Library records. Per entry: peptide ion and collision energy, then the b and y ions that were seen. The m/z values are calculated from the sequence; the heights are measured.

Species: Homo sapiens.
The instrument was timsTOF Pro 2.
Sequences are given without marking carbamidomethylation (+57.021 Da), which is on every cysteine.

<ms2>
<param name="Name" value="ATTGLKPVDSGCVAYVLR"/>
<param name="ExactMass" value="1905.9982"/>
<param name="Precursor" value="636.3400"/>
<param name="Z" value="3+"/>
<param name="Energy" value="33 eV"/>
<mz_values>621.372 572.340 720.440 970.520 937.492 442.248 880.471 768.461 866.951 1139.551 1335.673 387.271 594.290 883.488 444.245 550.335 732.387 1027.542 1187.573</mz_values>
<intensity_values>100 82 59 51 46 45 44 39 39 25 11 10 10 10 9 9 9 9 9</intensity_values>
<annotation>"y5" "b6" "y6" "b10" "y8" "b9^2+" "y7" "b8" "b17^2+" "y10" "y12" "y3" "b12^2+" "b9" "b5" "y4" "y13^2+" "b11" "b12"</annotation>
</ms2>

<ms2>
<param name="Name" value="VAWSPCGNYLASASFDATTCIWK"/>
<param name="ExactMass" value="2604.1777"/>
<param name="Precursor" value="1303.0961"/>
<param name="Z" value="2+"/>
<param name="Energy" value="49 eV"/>
<mz_values>1299.604 357.192 1306.589 1228.567 1386.636 1219.556</mz_values>
<intensity_values>100 59 50 43 40 35</intensity_values>
<annotation>"y11" "b3" "b12" "y10" "y12" "b11"</annotation>
</ms2>

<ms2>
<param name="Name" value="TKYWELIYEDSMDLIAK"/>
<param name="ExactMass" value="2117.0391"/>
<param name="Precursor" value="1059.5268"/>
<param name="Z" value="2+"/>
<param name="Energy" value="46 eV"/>
<mz_values>393.213 218.150 444.318 579.293 777.417 708.335 934.503 1410.719 230.150 1184.550 821.419 1428.668 690.385 331.234 1021.487 892.444 1226.609 1539.761 1297.634 1097.567 1674.736</mz_values>
<intensity_values>100 95 70 62 50 44 38 38 36 35 33 31 24 23 20 19 11 11 10 9 9</intensity_values>
<annotation>"b3" "y2" "y4" "b4" "y7" "b5" "b7" "y12" "b2" "y10" "b6" "b11" "y6" "y3" "y9" "y8" "b9" "y13" "y11" "b8" "b13"</annotation>
</ms2>

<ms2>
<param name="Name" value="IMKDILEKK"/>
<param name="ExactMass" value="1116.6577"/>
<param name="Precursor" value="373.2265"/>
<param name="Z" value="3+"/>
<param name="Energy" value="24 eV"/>
<mz_values>275.208 373.227 601.338 745.445 630.419 873.540</mz_values>
<intensity_values>100 52 51 38 36 16</intensity_values>
<annotation>"y2" "b3" "b5" "y6" "y5" "y7"</annotation>
</ms2>

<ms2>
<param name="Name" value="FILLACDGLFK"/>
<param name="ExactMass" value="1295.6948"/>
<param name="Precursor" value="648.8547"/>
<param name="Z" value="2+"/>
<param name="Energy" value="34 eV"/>
<mz_values>1036.550 294.181 261.160 923.466 464.287 739.344 374.244 810.381 890.444 487.328 558.365 579.314</mz_values>
<intensity_values>100 86 70 65 60 49 48 42 40 39 39 39</intensity_values>
<annotation>"y9" "y2" "b2" "y8" "y4" "y6" "b3" "y7" "b8" "b4" "b5" "y5"</annotation>
</ms2>

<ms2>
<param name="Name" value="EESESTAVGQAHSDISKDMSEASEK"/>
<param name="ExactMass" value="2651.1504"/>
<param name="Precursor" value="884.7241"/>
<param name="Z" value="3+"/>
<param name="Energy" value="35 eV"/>
<mz_values>995.463 1111.494 910.410 1154.024 556.250 1197.540 612.792 562.199 434.225 959.944 1018.432</mz_values>
<intensity_values>100 67 57 42 41 40 38 29 28 24 10</intensity_values>
<annotation>"y19^2+" "y10" "y17^2+" "y22^2+" "y10^2+" "y23^2+" "y11^2+" "b5" "y4" "y18^2+" "b10"</annotation>
</ms2>

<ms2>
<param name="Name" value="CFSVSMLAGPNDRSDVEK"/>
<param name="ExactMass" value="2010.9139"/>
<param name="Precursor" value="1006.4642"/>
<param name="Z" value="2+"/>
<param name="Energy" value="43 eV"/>
<mz_values>1059.506 375.224 1116.528 733.384 1300.649 896.400 1187.565 395.138</mz_values>
<intensity_values>100 79 56 44 39 36 35 33</intensity_values>
<annotation>"y9" "y3" "y10" "y6" "y12" "b8" "y11" "b3"</annotation>
</ms2>

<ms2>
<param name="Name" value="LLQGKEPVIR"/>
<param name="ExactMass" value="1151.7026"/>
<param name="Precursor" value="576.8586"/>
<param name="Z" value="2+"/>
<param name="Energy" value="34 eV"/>
<mz_values>484.324 741.462 798.483 669.393 355.234 926.542 1039.626</mz_values>
<intensity_values>100 75 72 68 57 44 44</intensity_values>
<annotation>"y4" "y6" "y7" "b6" "b3" "y8" "y9"</annotation>
</ms2>

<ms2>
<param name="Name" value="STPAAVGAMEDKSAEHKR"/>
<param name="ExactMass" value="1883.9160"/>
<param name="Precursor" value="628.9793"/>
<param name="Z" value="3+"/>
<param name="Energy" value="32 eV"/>
<mz_values>679.828 848.925 1230.590 651.317 800.399 550.278 729.362 440.273 615.798 1099.549 1358.648 855.480 764.880 640.353 970.506 727.385 569.315</mz_values>
<intensity_values>100 51 42 36 35 30 28 24 24 19 19 16 16 14 14 11 5</intensity_values>
<annotation>"y12^2+" "y16^2+" "y10" "y11^2+" "y15^2+" "y9^2+" "y13^2+" "y3" "y10^2+" "y9" "y12" "y7" "y14^2+" "y5" "y8" "y6" "y4"</annotation>
</ms2>

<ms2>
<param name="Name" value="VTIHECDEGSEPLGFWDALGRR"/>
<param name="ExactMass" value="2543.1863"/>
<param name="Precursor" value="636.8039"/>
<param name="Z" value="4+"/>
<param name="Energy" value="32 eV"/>
<mz_values>644.352 780.900 437.238 428.187 510.772 286.685 1041.431 984.409 708.873 539.283 752.389 572.363 580.309 855.367 629.256 595.825 451.266</mz_values>
<intensity_values>100 80 78 64 61 58 53 48 44 42 42 35 33 28 20 17 15</intensity_values>
<annotation>"y11^2+" "y14^2+" "y7^2+" "b7^2+" "y8^2+" "y5^2+" "b9" "b8" "y12^2+" "y9^2+" "y13^2+" "y5" "b5" "b7" "b11^2+" "y10^2+" "b4"</annotation>
</ms2>

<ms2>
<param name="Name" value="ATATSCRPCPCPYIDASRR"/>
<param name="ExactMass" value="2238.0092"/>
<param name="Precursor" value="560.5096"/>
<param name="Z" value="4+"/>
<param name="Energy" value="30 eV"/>
<mz_values>746.345 717.400 302.662 697.819 617.803 904.411 489.262 440.735 489.289 569.277 604.316 880.464 977.516</mz_values>
<intensity_values>100 80 70 70 52 48 46 45 41 32 26 10 10</intensity_values>
<annotation>"y12^2+" "y6" "y5^2+" "y11^2+" "y10^2+" "y14^2+" "y8^2+" "y7^2+" "y4" "y9^2+" "y5" "y7" "y8"</annotation>
</ms2>

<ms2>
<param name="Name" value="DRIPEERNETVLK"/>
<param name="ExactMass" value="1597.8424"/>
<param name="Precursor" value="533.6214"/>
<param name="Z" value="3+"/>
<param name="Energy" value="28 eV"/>
<mz_values>620.799 272.135 670.334 726.876 570.276 611.315 703.398 448.733 607.822 494.775 505.754 460.313 385.219</mz_values>
<intensity_values>100 66 36 32 29 29 21 18 15 13 12 9 9</intensity_values>
<annotation>"b10^2+" "b2" "b11^2+" "b12^2+" "b9^2+" "b5" "y6" "b7^2+" "y10^2+" "y8^2+" "b8^2+" "y4" "b3"</annotation>
</ms2>

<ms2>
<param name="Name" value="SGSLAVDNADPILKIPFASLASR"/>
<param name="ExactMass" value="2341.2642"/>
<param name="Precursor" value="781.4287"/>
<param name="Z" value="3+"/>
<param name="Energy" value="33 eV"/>
<mz_values>848.462 481.277 601.866 764.448 706.935 1099.613 416.214 747.912 1140.553 1202.726 545.324 964.036 961.547 999.555 914.502 424.735 515.282 1253.637 345.177 815.389 262.151 1381.732</mz_values>
<intensity_values>100 89 72 66 59 50 48 46 45 41 40 40 35 33 28 25 24 23 21 12 11 11</intensity_values>
<annotation>"y8" "y9^2+" "y11^2+" "y14^2+" "y13^2+" "y21^2+" "b5" "b15^2+" "b12" "y11" "y10^2+" "y18^2+" "y9" "y19^2+" "y17^2+" "y8^2+" "b6" "b13" "b4" "b9" "y2" "b14"</annotation>
</ms2>

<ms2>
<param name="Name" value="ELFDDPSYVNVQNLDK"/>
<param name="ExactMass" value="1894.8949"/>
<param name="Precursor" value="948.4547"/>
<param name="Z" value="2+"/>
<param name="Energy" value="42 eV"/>
<mz_values>830.437 1276.653 617.325 620.256 716.394 804.341 390.202 1066.473 1092.568 1391.680 375.224 1180.516 489.267 1653.776 505.229 1179.600 929.505 243.134 1506.707 967.404</mz_values>
<intensity_values>100 99 92 79 75 60 55 54 51 51 49 49 43 39 38 35 31 15 14 12</intensity_values>
<annotation>"y7" "y11" "y5" "b5" "y6" "b7" "b3" "b9" "y9" "y12" "y3" "b10" "y4" "y14" "b4" "y10" "y8" "b2" "y13" "b8"</annotation>
</ms2>